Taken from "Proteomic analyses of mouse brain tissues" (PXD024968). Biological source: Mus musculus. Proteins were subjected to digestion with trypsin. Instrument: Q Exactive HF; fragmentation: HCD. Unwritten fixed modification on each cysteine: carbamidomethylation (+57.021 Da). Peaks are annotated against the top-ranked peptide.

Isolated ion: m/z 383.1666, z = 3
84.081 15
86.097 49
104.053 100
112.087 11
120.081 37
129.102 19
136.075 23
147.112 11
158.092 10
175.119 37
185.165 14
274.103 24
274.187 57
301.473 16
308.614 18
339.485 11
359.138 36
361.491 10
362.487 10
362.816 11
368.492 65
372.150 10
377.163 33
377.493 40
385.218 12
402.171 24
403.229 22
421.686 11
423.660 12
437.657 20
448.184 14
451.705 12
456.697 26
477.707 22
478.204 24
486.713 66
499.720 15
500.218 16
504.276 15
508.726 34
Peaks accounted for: nothing assigned
Call: no peptide assigned